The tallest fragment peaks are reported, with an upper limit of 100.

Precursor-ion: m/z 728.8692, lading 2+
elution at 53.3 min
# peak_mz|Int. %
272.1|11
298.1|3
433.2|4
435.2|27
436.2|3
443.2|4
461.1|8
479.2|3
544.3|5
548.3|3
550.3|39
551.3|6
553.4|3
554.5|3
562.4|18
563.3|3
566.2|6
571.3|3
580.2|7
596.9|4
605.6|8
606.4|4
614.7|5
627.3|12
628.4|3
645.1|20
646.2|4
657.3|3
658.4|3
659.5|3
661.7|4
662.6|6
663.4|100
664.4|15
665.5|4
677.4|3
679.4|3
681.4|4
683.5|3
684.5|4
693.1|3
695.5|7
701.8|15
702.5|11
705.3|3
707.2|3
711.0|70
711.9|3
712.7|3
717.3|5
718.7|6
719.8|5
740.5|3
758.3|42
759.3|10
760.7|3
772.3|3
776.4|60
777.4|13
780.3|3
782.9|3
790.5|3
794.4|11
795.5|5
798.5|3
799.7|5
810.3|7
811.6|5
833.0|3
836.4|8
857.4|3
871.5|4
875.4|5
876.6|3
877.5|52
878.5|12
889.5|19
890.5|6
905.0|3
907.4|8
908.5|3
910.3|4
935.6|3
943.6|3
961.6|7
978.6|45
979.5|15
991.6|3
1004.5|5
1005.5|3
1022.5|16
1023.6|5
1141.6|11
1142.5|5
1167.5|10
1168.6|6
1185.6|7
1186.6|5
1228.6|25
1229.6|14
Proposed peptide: EVSYTTIIDYPR (0.99)
Chemical formula: C66H101N15O22
Calculated monoisotopic mass: 1455.7246 Da
Mass error: -0.5 ppm
Share of listed intensity explained: 58%
Bonds covered: 9 of 11
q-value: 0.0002
Order taken from the database: E1-V2, P11-R12
Assignments:
mz,ion
272.1,y2
298.1,b3-H2O
435.2,y3
436.2,y3+i
461.1,b4-H2O
479.2,b4
550.3,y4
551.3,y4+i
562.4,b5-H2O or y9-H2O^2
580.2,b5
663.4,y5
681.4,b6
776.4,y6
777.4,y6+i
794.4,b7
795.5,b7+i
877.5,y7
878.5,y7+i
889.5,b8-H2O
890.5,b8-H2O+i
907.4,b8
908.5,b8+i
978.6,y8
979.5,y8+i
1004.5,b9-H2O
1005.5,b9-H2O+i
1022.5,b9
1023.6,b9+i
1141.6,y9
1142.5,y9+i
1167.5,b10-H2O
1168.6,b10-H2O+i
1185.6,b10
1186.6,b10+i
1228.6,y10
1229.6,y10+i

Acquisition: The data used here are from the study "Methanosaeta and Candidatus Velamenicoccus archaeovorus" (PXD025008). Sample conditions: run type: fraction series; organism: Methanosaeta and Candidatus Velamenicoccus archaeovorus (enrichment culture); material: cells; medium: methanogenic medium with limonene as carbon source; extract: 10 000 S pellet (10kS cells); fraction: gel slice 04. The proteins were cleaved with trypsin. The fragmentation method was CID, and the measurements were made on LTQ Orbitrap Velos. Fragment m/z values are accurate only to about 0.5.